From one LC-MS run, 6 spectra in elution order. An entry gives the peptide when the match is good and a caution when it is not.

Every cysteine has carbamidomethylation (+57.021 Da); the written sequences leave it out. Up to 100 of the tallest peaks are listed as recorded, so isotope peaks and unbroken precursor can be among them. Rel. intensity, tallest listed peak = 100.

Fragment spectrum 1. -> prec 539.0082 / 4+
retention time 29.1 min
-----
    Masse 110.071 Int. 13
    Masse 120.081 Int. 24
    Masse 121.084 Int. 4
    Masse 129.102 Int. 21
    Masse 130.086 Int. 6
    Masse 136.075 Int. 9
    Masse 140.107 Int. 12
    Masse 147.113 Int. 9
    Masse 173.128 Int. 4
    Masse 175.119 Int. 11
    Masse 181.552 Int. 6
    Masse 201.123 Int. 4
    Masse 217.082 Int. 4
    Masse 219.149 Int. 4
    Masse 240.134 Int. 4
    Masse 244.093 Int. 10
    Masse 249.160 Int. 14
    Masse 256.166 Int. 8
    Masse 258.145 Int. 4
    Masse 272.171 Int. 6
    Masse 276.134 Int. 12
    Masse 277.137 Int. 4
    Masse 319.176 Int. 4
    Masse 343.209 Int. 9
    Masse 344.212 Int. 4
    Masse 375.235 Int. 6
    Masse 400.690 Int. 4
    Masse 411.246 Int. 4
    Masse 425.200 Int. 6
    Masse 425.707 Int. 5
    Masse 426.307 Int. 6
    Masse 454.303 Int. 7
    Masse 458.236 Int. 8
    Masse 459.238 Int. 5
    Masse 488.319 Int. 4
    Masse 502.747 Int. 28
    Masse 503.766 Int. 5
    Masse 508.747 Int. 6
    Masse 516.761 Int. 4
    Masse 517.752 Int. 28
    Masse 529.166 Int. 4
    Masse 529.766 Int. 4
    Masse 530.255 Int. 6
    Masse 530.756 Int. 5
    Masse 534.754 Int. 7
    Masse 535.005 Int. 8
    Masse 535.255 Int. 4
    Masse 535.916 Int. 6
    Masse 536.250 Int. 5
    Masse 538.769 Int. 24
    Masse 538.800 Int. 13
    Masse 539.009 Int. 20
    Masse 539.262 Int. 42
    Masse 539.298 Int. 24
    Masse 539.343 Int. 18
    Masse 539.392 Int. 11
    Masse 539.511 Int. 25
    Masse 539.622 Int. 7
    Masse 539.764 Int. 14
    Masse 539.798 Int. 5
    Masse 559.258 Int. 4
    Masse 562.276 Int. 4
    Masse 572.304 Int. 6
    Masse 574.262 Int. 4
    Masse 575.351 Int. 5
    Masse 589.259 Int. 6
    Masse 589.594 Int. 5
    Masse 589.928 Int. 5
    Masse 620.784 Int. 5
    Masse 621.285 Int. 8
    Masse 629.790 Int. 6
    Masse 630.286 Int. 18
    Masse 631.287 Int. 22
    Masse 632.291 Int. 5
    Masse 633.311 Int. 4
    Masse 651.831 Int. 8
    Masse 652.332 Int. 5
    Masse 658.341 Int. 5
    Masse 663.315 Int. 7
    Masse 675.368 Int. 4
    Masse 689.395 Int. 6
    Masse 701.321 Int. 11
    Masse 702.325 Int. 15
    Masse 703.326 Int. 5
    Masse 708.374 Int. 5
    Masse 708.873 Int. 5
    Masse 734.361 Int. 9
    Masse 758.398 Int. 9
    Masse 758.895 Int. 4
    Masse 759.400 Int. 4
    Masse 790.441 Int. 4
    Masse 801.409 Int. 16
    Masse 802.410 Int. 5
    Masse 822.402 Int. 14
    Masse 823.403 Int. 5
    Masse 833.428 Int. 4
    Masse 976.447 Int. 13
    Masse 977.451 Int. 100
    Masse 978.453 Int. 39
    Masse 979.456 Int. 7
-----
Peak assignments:
* 147.113 = y(1)
* 663.315 = y(5)
* 400.690 = y(6)++
* 629.790 = y(10)++
* 620.784 = b(10)++
* 535.916 = b(13)+++
* 589.259 = b(14)+++
* 129.102 = y(1)-H2O
* 130.086 = y(1)-NH3
* 258.145 = y(2)-NH3
* 534.754 = parent-NH3++++
* 539.009 = parent++++
* 110.071 = imm(H)
* 535.005 = parent-NH3++++ M+1
* 535.255 = parent-NH3++++ M+2
* 536.250 = b(13)+++ M+1
* 539.262 = parent++++ M+1
* 589.594 = b(14)+++ M+1
* 589.928 = b(14)+++ M+2
* 621.285 = b(10)++ M+1
Hits:
* K(prop)KCPSTHSEELHDCIQK, 0.30
* KK(prop)CPSTHSEELHDCIQK, 0.05
Too few site-determining ions to place the modification firmly.

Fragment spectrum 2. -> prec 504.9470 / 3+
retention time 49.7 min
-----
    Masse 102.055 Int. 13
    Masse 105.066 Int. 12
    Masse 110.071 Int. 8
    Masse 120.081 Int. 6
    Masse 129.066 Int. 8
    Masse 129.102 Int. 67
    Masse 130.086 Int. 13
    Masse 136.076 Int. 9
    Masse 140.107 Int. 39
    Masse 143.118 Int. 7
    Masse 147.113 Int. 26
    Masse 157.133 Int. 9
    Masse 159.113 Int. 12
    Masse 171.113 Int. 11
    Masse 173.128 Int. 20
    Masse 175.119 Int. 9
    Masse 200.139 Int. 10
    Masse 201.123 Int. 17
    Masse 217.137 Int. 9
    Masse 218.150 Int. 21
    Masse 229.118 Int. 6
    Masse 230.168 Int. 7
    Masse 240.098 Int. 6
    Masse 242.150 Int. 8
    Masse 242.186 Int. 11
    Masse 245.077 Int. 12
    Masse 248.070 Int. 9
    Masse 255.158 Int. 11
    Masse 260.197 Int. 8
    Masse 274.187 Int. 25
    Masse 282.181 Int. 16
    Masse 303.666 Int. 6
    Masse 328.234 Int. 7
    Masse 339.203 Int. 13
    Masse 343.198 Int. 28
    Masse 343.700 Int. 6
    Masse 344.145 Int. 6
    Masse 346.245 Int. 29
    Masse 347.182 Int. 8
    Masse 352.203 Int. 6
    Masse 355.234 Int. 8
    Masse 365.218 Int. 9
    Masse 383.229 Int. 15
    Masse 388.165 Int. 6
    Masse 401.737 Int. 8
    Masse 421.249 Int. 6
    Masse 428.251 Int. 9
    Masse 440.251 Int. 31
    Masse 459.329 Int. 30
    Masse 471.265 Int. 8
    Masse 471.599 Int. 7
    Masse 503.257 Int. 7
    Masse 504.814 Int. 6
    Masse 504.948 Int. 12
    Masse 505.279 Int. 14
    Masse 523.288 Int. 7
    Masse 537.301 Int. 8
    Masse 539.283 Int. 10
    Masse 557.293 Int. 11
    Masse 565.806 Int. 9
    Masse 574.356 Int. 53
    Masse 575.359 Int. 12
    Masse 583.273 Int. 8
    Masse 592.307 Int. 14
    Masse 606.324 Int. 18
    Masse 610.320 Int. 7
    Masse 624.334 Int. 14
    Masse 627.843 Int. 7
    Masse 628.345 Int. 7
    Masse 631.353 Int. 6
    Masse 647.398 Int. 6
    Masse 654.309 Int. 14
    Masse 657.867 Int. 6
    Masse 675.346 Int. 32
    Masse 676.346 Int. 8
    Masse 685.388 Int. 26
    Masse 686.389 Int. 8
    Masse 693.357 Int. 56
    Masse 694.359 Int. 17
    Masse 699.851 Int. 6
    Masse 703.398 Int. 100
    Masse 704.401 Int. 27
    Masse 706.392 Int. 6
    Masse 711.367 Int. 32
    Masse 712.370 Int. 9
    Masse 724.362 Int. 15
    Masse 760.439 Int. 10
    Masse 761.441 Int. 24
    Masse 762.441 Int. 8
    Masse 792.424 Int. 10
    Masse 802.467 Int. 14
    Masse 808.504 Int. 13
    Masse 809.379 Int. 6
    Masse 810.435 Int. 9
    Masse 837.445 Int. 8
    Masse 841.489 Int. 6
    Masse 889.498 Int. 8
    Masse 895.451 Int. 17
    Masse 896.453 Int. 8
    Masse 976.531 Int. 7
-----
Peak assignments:
* 147.113 = y(1)
* 218.150 = y(2)
* 346.245 = y(3)
* 459.329 = y(4)
* 230.168 = y(4)++
* 574.356 = y(5)
* 703.398 = y(6)
* 352.203 = y(6)++
* 802.467 = y(7)
* 401.737 = y(7)++
* 889.498 = y(8)
* 976.531 = y(9)
* 565.806 = y(11)++
* 657.867 = y(12)++
* 706.392 = y(13)++
* 471.265 = y(13)+++
* 383.229 = b(3)
* 440.251 = b(4)
* 537.301 = b(5)
* 624.334 = b(6)
* 711.367 = b(7)
* 810.435 = b(8)
* 129.102 = y(1)-H2O
* 130.086 = y(1)-NH3
* 200.139 = y(2)-H2O
* 201.123 = y(2)-NH3
* 328.234 = y(3)-H2O
* 685.388 = y(6)-H2O
* 343.198 = y(6)-H2O++
* 557.293 = y(11)-NH3++
* 365.218 = b(3)-H2O
* 606.324 = b(6)-H2O
* 303.666 = b(6)-H2O++
* 693.357 = b(7)-H2O
* 347.182 = b(7)-H2O++
* 792.424 = b(8)-H2O
* 675.346 = b(13)-NH3++
* 171.113 = a(2)
* 355.234 = a(3)
* 504.948 = parent+++
* 229.118 = int. VE
* 242.150 = int. K(prop)G
* 242.186 = int. IK
* 245.077 = int. ED
* 282.181 = int. PK(prop)
* 339.203 = int. PK(prop)G
* 344.145 = int. VED
* 428.251 = int. DIKA
* 523.288 = int. PK(prop)GPS
* 610.320 = int. PK(prop)GPSS
* 102.055 = imm(E)
* 343.700 = y(6)-H2O++ M+1
* 471.599 = y(13)+++ M+1
* 505.279 = parent+++ M+1
* 575.359 = y(5) M+1
* 686.389 = y(6)-H2O M+1
* 694.359 = b(7)-H2O M+1
* 704.401 = y(6) M+1
* 712.370 = b(7) M+1
Hits:
* TPK(prop)GPSSVEDIKAK, 0.65

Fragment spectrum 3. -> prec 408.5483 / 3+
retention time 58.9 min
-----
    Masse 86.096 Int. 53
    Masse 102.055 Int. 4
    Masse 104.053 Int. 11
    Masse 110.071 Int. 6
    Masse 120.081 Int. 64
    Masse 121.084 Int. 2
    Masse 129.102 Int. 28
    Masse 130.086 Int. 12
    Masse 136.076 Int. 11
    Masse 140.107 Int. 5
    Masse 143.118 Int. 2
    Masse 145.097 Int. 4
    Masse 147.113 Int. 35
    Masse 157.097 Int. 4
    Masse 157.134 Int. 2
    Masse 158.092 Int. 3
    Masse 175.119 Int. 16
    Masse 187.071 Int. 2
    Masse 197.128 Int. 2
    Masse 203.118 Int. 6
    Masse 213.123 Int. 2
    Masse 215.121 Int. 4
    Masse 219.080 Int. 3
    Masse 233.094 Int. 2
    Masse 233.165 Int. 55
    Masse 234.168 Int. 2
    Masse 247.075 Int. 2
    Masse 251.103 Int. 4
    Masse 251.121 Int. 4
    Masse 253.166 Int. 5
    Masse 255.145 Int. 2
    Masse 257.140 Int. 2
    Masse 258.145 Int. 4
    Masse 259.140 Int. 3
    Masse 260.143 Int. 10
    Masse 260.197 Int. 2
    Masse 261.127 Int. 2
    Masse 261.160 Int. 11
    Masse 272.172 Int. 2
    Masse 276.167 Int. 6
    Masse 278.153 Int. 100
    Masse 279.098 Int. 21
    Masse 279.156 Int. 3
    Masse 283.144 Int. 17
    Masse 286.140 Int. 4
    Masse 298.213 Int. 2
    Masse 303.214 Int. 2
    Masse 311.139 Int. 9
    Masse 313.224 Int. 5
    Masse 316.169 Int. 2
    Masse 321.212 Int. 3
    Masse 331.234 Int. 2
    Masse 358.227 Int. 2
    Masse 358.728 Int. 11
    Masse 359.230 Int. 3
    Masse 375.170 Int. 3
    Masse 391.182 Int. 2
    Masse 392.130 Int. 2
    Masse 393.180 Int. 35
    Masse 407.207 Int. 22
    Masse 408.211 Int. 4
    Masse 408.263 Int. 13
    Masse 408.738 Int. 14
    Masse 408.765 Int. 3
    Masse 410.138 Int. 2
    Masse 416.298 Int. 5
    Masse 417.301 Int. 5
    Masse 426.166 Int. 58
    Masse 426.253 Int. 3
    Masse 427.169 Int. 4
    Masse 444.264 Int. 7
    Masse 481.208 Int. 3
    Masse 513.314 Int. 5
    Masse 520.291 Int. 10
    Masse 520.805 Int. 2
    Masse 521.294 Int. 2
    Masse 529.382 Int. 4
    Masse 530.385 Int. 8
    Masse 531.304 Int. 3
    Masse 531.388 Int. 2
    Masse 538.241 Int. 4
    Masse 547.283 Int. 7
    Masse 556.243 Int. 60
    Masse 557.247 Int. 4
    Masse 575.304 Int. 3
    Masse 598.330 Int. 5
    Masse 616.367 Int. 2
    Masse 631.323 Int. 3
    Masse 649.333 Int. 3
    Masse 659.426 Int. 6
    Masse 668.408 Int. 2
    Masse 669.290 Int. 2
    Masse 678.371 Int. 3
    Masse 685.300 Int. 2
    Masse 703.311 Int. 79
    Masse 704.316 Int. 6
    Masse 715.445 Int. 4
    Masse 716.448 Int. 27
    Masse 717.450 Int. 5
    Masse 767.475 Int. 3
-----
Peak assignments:
* 175.119 = y(1)
* 276.167 = y(2)
* 520.291 = y(4)
* 649.333 = y(5)
* 313.224 = b(2)
* 444.264 = b(3)
* 575.304 = b(4)
* 158.092 = y(1)-NH3
* 259.140 = y(2)-NH3
* 631.323 = y(5)-H2O
* 316.169 = y(5)-H2O++
* 426.253 = b(3)-H2O
* 86.096 = imm(L/I)
* 102.055 = imm(E)
* 104.053 = imm(M)
* 521.294 = y(4) M+1
Hits:
* KK(prop)MMEIMTR, 0.35

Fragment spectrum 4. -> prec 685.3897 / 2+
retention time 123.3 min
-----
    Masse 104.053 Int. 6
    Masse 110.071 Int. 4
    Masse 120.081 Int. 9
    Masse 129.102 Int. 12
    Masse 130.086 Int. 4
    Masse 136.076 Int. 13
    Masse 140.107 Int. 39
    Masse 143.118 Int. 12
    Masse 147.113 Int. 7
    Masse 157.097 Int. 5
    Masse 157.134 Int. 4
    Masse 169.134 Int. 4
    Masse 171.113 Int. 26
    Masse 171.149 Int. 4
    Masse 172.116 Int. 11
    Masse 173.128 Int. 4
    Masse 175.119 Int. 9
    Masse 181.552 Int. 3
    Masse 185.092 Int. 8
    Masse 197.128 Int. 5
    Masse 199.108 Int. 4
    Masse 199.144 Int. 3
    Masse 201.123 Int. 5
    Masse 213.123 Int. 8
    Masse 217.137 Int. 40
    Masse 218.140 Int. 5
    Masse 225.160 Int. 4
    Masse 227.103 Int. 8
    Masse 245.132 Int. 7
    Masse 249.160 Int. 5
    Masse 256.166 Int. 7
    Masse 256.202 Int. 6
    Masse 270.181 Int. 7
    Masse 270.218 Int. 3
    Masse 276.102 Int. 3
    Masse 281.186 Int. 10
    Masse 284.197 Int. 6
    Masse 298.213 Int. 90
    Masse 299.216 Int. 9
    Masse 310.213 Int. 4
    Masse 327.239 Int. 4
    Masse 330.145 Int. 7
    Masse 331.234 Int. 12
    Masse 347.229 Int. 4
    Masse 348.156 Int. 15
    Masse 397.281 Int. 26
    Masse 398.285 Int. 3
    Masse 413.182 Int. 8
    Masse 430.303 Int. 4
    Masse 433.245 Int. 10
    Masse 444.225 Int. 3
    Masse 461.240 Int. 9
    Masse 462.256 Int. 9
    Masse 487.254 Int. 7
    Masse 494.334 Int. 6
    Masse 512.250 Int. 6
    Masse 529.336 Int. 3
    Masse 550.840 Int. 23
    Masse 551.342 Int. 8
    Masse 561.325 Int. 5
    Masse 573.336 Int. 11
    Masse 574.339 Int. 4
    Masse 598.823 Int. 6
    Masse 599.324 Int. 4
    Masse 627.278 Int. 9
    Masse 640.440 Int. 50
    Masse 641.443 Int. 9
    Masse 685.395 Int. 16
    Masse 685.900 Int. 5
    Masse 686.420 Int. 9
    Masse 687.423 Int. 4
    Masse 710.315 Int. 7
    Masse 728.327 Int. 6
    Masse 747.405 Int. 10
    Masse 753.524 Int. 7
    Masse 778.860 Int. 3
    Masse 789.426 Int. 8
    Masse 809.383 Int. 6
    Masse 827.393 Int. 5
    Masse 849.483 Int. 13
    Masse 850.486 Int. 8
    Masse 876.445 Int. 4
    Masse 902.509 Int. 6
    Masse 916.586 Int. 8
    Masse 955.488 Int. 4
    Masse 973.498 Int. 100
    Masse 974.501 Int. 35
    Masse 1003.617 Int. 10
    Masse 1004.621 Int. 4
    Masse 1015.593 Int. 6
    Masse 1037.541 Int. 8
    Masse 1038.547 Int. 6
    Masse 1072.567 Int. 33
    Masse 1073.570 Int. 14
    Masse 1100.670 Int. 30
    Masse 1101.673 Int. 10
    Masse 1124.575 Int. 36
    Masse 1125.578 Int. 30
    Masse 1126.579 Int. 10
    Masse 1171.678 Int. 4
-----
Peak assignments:
* 147.113 = y(1)
* 347.229 = y(3)
* 462.256 = y(4)
* 561.325 = y(5)
* 747.405 = y(6)
* 876.445 = y(7)
* 973.498 = y(8)
* 487.254 = y(8)++
* 1072.567 = y(9)
* 298.213 = b(2)
* 397.281 = b(3)
* 494.334 = b(4)
* 129.102 = y(1)-H2O
* 130.086 = y(1)-NH3
* 955.488 = y(8)-H2O
* 281.186 = b(2)-NH3
* 270.218 = a(2)
* 685.395 = parent++
* 413.182 = int. PEW
* 512.250 = int. VPEW
* 627.278 = int. PEWVD
* 728.327 = int. PEWVDT
* 299.216 = b(2) M+1
* 398.285 = b(3) M+1
* 685.900 = parent++ M+1
* 974.501 = y(8) M+1
* 1073.570 = y(9) M+1
Hits:
* LK(prop)VPEWVDTVK, 0.90

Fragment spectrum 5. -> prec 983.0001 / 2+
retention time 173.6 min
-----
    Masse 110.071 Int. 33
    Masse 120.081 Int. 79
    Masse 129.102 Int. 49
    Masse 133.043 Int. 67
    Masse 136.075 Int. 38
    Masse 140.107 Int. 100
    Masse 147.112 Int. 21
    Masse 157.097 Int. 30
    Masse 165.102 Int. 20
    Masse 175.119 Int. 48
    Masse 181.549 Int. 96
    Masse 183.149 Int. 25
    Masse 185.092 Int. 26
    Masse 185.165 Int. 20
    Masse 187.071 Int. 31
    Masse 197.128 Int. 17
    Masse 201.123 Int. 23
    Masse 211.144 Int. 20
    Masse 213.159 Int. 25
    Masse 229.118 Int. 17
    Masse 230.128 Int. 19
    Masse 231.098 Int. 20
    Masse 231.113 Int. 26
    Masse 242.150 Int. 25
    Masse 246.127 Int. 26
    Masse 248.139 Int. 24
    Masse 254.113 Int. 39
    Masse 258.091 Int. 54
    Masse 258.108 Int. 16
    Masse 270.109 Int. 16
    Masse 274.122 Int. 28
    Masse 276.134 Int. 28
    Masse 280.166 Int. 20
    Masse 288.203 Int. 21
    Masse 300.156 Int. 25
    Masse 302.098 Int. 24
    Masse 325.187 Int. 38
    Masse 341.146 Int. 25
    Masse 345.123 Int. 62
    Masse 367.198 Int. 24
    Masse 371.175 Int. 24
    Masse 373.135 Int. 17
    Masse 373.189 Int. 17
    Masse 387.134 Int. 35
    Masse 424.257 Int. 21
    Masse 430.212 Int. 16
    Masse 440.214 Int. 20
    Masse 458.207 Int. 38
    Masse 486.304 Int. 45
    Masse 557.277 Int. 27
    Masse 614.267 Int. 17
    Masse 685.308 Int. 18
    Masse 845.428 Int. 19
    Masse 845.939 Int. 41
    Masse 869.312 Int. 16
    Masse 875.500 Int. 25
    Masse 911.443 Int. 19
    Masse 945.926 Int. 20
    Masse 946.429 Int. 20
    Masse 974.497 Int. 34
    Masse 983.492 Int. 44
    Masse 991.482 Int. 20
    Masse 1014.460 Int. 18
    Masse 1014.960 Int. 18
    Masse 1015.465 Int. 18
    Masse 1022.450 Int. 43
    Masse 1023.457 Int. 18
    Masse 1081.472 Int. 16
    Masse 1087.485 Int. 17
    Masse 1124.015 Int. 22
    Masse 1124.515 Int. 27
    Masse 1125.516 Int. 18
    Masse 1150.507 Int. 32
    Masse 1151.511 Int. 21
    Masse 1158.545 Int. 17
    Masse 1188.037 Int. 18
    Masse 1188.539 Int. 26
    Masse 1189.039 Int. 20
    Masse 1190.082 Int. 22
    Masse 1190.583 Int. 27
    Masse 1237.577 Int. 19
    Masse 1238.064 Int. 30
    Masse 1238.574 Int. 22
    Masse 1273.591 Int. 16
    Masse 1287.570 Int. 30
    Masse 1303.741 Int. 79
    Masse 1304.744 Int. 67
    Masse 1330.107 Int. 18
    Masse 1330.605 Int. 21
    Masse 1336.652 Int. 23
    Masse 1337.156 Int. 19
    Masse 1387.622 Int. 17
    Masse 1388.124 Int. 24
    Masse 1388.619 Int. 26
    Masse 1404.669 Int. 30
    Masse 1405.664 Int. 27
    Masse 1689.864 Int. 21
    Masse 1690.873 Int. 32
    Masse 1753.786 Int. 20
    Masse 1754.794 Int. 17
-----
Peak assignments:
* 175.119 = y(1)
* 288.203 = y(2)
* 486.304 = y(4)
* 875.500 = y(7)
* 1303.741 = y(10)
* 1689.864 = y(13)
* 276.134 = b(2)
* 373.189 = b(3)
* 1237.577 = b(9)
* 248.139 = a(2)
* 974.497 = parent-NH3++
* 120.081 = imm(F)
* 133.043 = imm(C(cam))
* 1238.574 = b(9) M+1
* 1304.744 = y(10) M+1
* 1690.873 = y(13) M+1
Hits:
* QFPCEPFK(prop)FLEPTLR, 0.85

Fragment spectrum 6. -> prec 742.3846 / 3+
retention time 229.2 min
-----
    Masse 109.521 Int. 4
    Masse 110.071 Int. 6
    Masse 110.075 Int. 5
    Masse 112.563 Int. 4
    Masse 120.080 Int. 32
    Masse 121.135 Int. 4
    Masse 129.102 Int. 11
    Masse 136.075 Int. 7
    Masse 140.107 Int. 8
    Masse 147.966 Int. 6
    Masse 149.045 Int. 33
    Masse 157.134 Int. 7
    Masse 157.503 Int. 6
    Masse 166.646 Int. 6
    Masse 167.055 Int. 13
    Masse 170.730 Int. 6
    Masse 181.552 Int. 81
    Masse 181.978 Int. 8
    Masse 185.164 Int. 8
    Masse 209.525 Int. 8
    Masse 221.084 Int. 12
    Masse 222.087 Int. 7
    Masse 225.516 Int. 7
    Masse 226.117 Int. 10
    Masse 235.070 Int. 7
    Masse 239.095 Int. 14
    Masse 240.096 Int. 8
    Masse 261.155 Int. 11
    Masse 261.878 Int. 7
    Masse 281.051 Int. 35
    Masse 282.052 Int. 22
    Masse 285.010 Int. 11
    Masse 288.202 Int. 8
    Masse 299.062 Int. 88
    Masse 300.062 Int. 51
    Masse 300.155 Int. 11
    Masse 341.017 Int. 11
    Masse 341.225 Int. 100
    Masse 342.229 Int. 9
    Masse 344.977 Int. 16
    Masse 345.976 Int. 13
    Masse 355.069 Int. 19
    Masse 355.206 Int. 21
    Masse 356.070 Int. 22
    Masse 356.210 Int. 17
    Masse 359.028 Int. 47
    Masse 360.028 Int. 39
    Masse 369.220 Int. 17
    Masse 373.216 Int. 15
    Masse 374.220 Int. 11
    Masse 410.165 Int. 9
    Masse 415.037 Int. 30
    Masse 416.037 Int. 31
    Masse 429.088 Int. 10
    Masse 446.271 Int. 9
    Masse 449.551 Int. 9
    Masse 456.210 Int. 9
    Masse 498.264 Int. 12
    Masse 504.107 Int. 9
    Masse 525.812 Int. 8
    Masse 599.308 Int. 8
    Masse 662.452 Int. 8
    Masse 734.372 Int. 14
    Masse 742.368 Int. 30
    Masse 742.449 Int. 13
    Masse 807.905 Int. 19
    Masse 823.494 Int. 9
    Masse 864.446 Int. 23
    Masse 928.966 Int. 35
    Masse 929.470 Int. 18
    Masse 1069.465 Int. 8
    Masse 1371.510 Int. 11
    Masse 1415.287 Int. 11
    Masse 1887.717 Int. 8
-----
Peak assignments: none made
Hits: none found

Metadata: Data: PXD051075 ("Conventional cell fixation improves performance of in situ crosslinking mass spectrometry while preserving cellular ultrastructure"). Species in the dataset: Escherichia coli and Homo sapiens. Live, formaldehyde-fixed or fixed+permeabilized A549 cells labeled with 1 mM NHS ester for 30 min, Tris-quenched, formaldehyde reversed by boiling, SP3 cleanup, trypsin digest, C18 ZipTip; nanoLC C18 50 cm, Orbitrap Eclipse DDA stepped HCD. Experimental condition: strain: A549; material: cells; treatment: no fixation; dose: 1 mM labeling reagent; time: 30 min labeling; medium: Ham's F-12K with 10% FBS. Proteolysis: trypsin. Mass spectrometer: Orbitrap Eclipse. Fragmentation method: HCD.